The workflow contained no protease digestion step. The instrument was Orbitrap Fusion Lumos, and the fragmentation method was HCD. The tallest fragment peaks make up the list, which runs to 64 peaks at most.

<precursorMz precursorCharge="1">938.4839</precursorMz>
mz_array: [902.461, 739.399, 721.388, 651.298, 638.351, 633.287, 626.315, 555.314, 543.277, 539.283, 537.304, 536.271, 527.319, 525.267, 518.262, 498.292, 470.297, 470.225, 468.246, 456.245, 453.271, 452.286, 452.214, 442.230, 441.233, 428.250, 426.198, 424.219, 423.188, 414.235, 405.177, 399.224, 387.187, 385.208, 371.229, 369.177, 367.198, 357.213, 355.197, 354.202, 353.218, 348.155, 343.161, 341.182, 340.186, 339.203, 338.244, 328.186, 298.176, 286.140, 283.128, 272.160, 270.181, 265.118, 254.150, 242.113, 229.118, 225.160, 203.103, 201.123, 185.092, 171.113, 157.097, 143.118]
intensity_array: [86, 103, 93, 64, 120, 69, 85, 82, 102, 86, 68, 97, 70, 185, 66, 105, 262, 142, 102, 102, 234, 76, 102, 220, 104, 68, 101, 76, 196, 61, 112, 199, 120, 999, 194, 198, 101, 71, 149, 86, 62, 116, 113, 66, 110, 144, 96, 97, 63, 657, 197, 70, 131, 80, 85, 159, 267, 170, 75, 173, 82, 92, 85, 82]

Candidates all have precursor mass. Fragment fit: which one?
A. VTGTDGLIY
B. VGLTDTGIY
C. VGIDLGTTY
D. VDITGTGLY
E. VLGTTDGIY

Select C (VGIDLGTTY). b and y ions matched in the spectrum: 1 for A, 3 for B, 6 for C, 1 for D and 2 for E.

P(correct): 0.99
Annotated peaks: y(2) (283.128), b(2) (157.097), b(3) (270.181), b(4) (385.208), b(5) (498.292), b(6) (555.314), y(2)-H2O (265.118), y(4)-H2O (423.188), y(5)-H2O (536.271), y(6)-H2O (651.298), b(4)-H2O (367.198), b(6)-H2O (537.304), b(7)-H2O (638.351), b(8)-H2O (739.399), a(4) (357.213), a(5) (470.297), a(6) (527.319), internal-LGT-H2O (254.150), internal-LGT (272.160), internal-GID (286.140), internal-DLGT (387.187), internal-GIDL (399.224)